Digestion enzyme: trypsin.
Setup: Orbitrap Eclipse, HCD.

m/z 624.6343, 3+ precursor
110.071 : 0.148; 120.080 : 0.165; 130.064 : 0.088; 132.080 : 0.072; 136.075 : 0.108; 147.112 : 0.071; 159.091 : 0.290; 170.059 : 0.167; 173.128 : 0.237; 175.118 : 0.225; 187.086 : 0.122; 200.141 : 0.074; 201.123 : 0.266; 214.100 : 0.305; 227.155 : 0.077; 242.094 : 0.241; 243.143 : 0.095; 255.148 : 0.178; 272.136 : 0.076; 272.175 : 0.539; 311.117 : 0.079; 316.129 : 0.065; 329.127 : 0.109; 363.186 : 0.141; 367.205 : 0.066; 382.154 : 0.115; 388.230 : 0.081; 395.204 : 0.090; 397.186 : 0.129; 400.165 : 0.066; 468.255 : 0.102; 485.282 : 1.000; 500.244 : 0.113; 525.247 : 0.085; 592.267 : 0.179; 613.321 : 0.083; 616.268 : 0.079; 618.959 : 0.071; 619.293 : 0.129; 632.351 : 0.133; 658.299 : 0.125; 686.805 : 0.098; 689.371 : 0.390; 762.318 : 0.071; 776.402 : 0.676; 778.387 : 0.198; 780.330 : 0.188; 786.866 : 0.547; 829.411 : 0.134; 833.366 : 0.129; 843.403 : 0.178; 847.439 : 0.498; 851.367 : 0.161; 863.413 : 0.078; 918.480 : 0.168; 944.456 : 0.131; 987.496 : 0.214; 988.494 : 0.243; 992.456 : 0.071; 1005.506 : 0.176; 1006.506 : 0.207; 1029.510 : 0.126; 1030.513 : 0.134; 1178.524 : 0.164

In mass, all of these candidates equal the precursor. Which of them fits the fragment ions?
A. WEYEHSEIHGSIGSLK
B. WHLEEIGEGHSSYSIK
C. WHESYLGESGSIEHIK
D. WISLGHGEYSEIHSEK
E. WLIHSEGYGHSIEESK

D

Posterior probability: 0.99
Peak annotations: {"110.071": "imm(H)", "136.075": "imm(Y)", "147.112": "y1", "159.091": "imm(W)", "272.175": "a2", "363.186": "y3", "395.204": "int(SLGH)", "500.244": "y4", "613.321": "y5", "618.959": "parent-NH3(3+)", "619.293": "parent-NH3(3+) iso1", "658.299": "y11(2+)", "686.805": "y12(2+)", "786.866": "y14(2+)", "829.411": "y7", "843.403": "y15(2+)", "992.456": "y8", "1178.524": "y10"}